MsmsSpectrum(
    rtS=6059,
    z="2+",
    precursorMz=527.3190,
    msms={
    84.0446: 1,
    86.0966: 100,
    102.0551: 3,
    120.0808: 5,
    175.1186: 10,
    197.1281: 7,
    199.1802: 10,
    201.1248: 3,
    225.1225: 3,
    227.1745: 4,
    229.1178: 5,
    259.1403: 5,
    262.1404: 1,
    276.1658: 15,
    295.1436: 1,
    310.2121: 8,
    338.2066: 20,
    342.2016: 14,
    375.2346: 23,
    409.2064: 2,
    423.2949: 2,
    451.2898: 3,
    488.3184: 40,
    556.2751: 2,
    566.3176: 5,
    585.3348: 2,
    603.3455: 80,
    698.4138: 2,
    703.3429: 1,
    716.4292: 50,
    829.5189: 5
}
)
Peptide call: [Gln->pyro-Glu]-QIILDLVTR (99%)
PTMs: cyclisation to pyroglutamate on the N-terminus | Formula: C48H84N12O14 | Calculated monoisotopic mass: 1052.6230 Da | Precursor error: +0.4 ppm | Matched intensity: 96% | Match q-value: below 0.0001 | Organism: Sordaria macrospora | Measured neutral mass: 1052.623 Da
Matched peaks: 84.0446 (a1), 86.0966 (imm L/I), 175.1186 (y1), 197.1281 (a2), 199.1802 (II-CO internal), 201.1248 (VT internal), 225.1225 (b2), 227.1745 (II internal), 229.1178 (LD internal), 259.1403 (y2-NH3), 276.1658 (y2), 310.2121 (a3), 338.2066 (b3), 342.2016 (ILD internal), 375.2346 (y3), 423.2949 (a4), 451.2898 (b4), 488.3184 (y4), 566.3176 (b5), 585.3348 (y5-H2O), 603.3455 (y5), 698.4138 (y6-H2O), 716.4292 (y6), 829.5189 (y7)

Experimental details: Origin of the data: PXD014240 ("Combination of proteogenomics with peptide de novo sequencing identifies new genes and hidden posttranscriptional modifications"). Organism of origin: Sordaria macrospora. Conditions of this sample: strain: R19027 (wild type); genotype: wild type; genome: PRJNA391581; material: mycelium; time: 7 days; medium: BMM liquid medium; method: trypsin digestion, pH 8. The protein sample was treated with trypsin for digestion.